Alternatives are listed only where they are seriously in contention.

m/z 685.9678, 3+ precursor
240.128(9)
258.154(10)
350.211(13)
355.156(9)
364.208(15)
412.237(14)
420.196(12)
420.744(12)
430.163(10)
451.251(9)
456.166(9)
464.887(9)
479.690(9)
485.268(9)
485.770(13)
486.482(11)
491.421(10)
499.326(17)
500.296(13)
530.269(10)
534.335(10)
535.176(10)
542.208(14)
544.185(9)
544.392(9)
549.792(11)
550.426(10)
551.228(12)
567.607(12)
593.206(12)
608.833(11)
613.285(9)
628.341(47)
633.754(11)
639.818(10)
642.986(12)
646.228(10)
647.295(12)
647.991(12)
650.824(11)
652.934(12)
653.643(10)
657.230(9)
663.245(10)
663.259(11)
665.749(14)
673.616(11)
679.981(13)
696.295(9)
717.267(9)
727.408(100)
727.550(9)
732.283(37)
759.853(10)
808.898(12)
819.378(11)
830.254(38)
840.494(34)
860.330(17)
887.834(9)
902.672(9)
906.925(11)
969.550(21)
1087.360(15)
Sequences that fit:
* RTIQEVLEEQS[Phospho]EDEDR [99%]
Modified residues: phosphorylation on S11 | Chemical formula: C79H131N24O38P | Matched intensity: 46% | Bond coverage: 8 of 15 | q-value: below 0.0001 | Protein match: DNA ligase 1 (LIG1, P18858) | Species: Homo sapiens | Measured neutral mass: 2054.882 Da | Residues whose order the peaks leave open: R1-T2, I3-E5, E12-R16
Peak labels: {"663.26": "y5", "830.25": "y6", "1087.36": "y8", "544.19": "y8 2+", "258.15": "b2", "628.34": "b5", "727.41": "b6", "364.21": "b6 2+", "840.49": "b7", "420.74": "b7 2+", "969.55": "b8", "485.27": "b8 2+", "549.79": "b9 2+", "646.23": "y5-NH3", "732.28": "y6-H3PO4", "860.33": "y7-H3PO4", "535.18": "y8-H2O 2+", "412.24": "b7-NH3 2+"}

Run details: This one is from Homo sapiens. Conditions of this sample: strain: HEK293T; material: cell lysate; extract: TiO2 phosphopeptide enrichment. The protease used was trypsin.